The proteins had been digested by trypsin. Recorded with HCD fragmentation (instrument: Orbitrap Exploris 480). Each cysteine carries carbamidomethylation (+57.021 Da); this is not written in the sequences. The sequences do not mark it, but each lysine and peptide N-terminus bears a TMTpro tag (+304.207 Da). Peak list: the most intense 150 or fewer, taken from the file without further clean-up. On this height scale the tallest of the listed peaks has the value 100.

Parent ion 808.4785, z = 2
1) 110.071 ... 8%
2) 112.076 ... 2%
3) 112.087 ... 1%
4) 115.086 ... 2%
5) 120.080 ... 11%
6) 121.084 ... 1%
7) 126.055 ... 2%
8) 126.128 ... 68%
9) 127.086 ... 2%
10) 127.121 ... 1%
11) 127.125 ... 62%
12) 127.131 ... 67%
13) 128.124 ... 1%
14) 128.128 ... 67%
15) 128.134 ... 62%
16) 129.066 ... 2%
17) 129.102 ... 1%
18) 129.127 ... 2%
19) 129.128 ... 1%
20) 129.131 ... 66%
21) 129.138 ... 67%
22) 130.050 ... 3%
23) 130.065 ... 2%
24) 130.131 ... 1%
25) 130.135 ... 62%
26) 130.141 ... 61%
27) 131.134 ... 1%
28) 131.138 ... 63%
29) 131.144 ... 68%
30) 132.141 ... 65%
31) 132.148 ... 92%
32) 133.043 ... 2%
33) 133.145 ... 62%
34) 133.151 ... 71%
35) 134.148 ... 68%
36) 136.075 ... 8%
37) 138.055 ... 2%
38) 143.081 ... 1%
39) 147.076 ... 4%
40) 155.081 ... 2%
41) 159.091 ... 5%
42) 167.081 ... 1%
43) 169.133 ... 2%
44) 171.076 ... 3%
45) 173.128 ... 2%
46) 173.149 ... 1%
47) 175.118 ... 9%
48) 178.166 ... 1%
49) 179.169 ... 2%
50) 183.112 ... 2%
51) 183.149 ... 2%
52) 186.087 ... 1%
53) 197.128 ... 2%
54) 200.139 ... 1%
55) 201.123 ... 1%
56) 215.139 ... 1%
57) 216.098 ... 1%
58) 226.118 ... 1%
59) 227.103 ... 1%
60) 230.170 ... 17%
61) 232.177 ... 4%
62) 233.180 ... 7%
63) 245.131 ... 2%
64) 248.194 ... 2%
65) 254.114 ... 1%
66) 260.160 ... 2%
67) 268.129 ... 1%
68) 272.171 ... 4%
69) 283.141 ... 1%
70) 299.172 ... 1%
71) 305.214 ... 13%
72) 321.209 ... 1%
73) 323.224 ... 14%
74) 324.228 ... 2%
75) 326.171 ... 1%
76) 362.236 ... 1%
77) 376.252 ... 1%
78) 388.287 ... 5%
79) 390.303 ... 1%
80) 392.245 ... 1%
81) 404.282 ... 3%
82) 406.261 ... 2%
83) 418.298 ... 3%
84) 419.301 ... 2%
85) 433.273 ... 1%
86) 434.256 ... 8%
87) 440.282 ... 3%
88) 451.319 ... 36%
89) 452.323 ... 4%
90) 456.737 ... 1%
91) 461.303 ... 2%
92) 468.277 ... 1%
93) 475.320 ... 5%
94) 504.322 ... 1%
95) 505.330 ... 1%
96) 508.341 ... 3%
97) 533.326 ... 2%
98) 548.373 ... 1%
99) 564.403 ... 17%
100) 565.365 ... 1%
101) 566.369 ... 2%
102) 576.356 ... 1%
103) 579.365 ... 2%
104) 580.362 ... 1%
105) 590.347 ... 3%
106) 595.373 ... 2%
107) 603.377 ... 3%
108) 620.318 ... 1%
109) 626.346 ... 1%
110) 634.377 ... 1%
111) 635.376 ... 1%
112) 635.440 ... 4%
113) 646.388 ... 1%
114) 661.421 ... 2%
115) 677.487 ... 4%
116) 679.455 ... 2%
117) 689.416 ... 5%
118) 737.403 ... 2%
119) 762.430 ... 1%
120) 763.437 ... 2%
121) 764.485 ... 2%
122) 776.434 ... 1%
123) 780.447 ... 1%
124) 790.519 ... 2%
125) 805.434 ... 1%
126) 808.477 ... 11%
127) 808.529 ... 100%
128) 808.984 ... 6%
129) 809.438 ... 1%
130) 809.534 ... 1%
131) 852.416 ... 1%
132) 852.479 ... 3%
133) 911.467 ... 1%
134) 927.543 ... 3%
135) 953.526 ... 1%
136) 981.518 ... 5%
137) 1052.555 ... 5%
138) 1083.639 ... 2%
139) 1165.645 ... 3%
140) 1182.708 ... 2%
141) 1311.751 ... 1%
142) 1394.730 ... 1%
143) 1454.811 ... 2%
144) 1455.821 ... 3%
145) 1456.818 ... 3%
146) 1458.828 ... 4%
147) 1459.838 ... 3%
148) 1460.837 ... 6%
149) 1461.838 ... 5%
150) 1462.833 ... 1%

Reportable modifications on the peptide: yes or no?
No modification to report.

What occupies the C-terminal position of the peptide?
K, that is, lysine.

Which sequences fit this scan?
EVGVYEALK
Confidence in the match: 0.99
Other possibilities: none close

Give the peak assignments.
reporter ion at 126.128, reporter ion at 127.121, reporter ion at 127.125, reporter ion at 127.131, reporter ion at 128.124, reporter ion at 128.128, reporter ion at 128.134, reporter ion at 129.127, reporter ion at 129.128, reporter ion at 129.131, reporter ion at 129.138, reporter ion at 130.131, reporter ion at 130.135, reporter ion at 130.141, reporter ion at 131.134, reporter ion at 131.138, reporter ion at 131.144, reporter ion at 132.141, reporter ion at 132.148, reporter ion at 133.145, reporter ion at 133.151, reporter ion at 134.148, immonium Y at 136.075, intact tag at 305.214, a1 at 406.261, b1 at 434.256, y1 at 451.319, y1+i at 452.323, b2 at 533.326, y2 at 564.403, b3 at 590.347, y3 at 635.440, a4 at 661.421, b4 at 689.416, y4 at 764.485, precursor^2 at 808.477, precursor^2+i at 808.984, b5 at 852.479, y5 at 927.543, a6 at 953.526, b6 at 981.518, b7 at 1052.555, y7 at 1083.639, b8 at 1165.645, y8 at 1182.708

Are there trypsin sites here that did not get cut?
The peptide contains none.

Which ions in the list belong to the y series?
y1, y2, y3, y4, y5, y7 and y8.

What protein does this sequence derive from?
Malate dehydrogenase, cytoplasmic (MDH1, P40925), residues 206 to 214.

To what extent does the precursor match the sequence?
The error is -3.3 ppm, given a calculated m/z of 808.4812.